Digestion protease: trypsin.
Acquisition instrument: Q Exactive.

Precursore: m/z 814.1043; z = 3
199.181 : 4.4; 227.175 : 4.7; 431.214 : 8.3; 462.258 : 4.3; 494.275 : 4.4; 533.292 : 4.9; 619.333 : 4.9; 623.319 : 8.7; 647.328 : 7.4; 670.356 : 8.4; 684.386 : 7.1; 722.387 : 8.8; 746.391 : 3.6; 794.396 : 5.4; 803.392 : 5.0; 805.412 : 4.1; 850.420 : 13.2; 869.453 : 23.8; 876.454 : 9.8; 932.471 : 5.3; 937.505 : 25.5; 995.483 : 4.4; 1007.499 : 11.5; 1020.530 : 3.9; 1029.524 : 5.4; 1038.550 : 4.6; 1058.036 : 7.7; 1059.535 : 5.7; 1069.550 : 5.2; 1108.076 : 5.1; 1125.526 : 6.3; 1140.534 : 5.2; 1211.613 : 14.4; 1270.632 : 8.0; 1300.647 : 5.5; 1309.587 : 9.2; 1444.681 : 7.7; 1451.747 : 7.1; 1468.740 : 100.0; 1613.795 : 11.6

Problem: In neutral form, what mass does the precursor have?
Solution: 2439.291 Da, where the mass equals 3 times (m/z − 1.00728).

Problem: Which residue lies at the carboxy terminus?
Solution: Residue: lysine (K).

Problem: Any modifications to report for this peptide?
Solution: No.

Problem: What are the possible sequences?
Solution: LLVTLASHHPADFTPAVHASLDK
Posterior probability: 99%

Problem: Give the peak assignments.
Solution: 199.181 (a(2)); 227.175 (b(2)); 462.258 (y(4)); 533.292 (y(5)); 619.333 (b(12)-H2O²⁺); 670.356 (y(6)); 794.396 (y(15)-H2O²⁺); 803.392 (y(15)²⁺); 937.505 (y(9)); 1007.499 (y(19)²⁺); 1020.530 (y(10)-H2O); 1038.550 (y(10)); 1058.036 (y(20)²⁺); 1300.647 (y(12)); 1468.740 (y(14))